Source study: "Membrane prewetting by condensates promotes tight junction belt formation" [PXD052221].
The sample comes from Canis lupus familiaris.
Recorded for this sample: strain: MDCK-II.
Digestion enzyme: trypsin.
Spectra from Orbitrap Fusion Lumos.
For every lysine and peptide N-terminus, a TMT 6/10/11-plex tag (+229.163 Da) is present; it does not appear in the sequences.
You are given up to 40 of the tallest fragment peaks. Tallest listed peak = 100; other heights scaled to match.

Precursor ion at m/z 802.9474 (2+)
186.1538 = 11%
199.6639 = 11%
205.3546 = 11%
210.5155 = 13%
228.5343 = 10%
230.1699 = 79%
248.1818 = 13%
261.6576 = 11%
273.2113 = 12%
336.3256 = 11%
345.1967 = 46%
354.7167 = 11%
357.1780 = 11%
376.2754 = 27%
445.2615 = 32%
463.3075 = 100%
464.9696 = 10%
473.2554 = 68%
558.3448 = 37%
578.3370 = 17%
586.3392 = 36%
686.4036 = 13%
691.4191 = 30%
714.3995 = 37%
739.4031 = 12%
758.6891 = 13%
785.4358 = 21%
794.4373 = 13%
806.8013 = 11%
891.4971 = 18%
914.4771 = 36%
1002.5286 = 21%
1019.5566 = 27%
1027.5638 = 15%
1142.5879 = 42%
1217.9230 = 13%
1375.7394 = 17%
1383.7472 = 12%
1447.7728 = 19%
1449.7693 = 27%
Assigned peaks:
376.2754	y(1)+
463.3075	y(2)+
578.3370	y(3)+
691.4191	y(4)+
891.4971	y(6)+
1019.5566	y(7)+
345.1967	b(1)+
473.2554	b(2)+
586.3392	b(3)+
714.3995	b(4)+
785.4358	b(5)+
914.4771	b(6)+
1027.5638	b(7)+
1142.5879	b(8)+
1002.5286	y(7)-NH3+
445.2615	a(2)+
558.3448	a(3)+
686.4036	a(4)+
794.4373	p-NH3++
230.1699	whole tag
Matches: {"DQIQAELDSK": 0.99}
Mass error: -1.3 ppm | Backbone bonds with an ion: 9 of 9 | From protein: Sorting nexin 7 (SNX7, A0A8I3NUK5) | Species: Canis lupus | Stretches of unproven order: none